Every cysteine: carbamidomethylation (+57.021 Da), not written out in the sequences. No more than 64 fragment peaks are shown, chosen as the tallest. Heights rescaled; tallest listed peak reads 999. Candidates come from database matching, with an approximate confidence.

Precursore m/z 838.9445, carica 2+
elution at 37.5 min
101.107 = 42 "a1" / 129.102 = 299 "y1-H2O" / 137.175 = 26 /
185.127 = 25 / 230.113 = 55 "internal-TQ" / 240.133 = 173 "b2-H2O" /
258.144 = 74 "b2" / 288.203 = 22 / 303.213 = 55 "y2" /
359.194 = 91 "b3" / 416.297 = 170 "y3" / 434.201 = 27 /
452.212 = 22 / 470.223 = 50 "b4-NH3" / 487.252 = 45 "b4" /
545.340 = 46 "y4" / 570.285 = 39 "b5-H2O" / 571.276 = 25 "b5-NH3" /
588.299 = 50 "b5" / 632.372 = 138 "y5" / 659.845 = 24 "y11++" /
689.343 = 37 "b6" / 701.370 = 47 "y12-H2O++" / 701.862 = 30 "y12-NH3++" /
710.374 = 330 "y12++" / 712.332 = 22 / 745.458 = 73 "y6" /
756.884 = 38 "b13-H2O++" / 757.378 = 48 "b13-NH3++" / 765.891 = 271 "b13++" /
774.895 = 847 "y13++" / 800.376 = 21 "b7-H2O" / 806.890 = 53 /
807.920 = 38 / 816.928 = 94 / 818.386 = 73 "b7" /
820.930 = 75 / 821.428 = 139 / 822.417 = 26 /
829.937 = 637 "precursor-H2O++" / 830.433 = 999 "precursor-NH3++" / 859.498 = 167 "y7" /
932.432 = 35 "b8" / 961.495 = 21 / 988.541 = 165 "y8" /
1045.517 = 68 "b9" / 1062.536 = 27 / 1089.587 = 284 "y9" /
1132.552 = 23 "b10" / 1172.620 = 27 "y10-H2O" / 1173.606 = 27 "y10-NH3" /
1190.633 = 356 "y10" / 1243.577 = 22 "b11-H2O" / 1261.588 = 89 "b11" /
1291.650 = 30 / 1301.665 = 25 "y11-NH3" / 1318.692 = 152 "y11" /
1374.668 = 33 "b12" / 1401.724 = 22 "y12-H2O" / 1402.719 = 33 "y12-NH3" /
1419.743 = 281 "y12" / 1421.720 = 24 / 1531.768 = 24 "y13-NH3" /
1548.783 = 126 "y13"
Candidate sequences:
  KETQTTENLSELRK (firm, 99%)
PTMs: none
Calculated mass: 1675.8741 Da
Precursor mass error: +0.2 ppm
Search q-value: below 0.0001
Observed mass: 1675.874 Da

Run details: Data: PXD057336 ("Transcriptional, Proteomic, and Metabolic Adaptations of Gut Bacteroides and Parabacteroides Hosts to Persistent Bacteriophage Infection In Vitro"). Enzymatic digestion was performed using trypsin. The spectra come from Orbitrap Exploris 480, and fragmentation was by HCD.